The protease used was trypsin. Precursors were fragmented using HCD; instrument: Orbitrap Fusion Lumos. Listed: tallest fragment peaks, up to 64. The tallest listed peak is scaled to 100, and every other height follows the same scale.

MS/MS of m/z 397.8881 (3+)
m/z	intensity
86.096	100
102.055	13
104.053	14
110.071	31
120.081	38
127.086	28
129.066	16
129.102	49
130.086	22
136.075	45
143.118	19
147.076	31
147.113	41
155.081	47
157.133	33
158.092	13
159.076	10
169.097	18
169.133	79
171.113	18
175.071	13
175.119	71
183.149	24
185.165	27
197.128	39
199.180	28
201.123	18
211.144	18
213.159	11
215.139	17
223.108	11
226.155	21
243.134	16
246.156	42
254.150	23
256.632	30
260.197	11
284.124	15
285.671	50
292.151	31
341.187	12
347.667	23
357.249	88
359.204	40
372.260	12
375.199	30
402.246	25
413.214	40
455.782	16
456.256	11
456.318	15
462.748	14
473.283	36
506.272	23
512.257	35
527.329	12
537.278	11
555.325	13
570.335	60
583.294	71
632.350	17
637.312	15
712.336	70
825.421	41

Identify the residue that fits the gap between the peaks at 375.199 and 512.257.
Taking the difference yields 137.058, in agreement with histidine (H), residue mass 137.059.

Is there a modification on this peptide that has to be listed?
Yes. Modification list: deamidation on Q9.

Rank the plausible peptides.
LGPVLEAHQ[+0.9840]AR
How sure: firm

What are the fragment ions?
86.10 (imm L/I); 102.06 (imm E); 110.07 (imm H); 143.12 (a2); 158.09 (y1-NH3); 171.11 (b2); 175.12 (y1); 246.16 (y2); 254.15 (int GPV); 256.63 (y4 2+); 292.15 (y5 2+); 341.19 (y9 3+); 347.67 (y6-H2O 2+); 375.20 (y3); 413.21 (y7 2+); 462.75 (y8 2+); 512.26 (y4); 583.29 (y5); 712.34 (y6); 825.42 (y7)